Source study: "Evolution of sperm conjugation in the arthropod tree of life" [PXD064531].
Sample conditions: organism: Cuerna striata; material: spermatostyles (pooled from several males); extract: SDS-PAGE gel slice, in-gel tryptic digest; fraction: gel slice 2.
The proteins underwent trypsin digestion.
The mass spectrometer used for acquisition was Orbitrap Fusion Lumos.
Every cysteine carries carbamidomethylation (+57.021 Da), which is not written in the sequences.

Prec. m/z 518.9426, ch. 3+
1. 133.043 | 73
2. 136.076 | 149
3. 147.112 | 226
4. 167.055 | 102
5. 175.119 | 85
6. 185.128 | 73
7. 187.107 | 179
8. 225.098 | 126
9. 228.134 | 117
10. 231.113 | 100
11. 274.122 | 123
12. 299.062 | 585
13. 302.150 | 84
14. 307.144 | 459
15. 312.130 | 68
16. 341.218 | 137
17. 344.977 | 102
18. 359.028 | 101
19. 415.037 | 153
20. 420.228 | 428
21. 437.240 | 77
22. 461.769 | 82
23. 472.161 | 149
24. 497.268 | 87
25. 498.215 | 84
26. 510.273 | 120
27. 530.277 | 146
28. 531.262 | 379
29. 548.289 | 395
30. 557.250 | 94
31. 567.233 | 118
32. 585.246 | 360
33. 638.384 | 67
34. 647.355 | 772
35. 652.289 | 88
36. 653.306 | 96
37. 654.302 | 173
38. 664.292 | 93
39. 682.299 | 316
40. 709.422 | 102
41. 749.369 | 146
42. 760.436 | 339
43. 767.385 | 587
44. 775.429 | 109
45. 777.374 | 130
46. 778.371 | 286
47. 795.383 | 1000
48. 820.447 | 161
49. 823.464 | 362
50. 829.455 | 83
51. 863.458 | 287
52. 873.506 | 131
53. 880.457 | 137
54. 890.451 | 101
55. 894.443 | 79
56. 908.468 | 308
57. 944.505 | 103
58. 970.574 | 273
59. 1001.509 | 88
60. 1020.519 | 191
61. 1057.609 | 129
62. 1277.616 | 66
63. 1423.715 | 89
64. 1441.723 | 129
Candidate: ICSHSPLIVQLCK
Reliability: 0.99
Close rivals: none found
Modifications: only the fixed ones; Calculated monoisotopic mass: 1553.8058 Da; Explained intensity: 63%; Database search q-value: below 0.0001; Source protein: Probable enoyl-CoA hydratase, mitochondrial (g.32777, A0A1B6FIZ5); Location: 228-240; Precursor neutral mass: 1553.806 Da
Annotated peaks: 147.112 is y1, 307.144 is y2, 420.228 is y3, 548.289 is y4, 647.355 is y5, 760.436 is y6, 970.574 is y8, 1057.609 is y9, 1441.723 is y12, 274.122 is b2, 498.215 is b4, 585.246 is b5, 682.299 is b6, 795.383 is b7, 908.468 is b8, 530.277 is y4-H2O, 531.262 is y4-NH3, 1423.715 is y12-H2O, 567.233 is b5-H2O, 664.292 is b6-H2O, 777.374 is b7-H2O, 890.451 is b8-H2O, 557.250 is a5, 654.302 is a6, 767.385 is a7, 225.098 is SH internal, 228.134 is VQ internal, 312.130 is SHS internal, 341.218 is IVQ internal, 472.161 is CSHS internal, 133.043 is imm C(cam)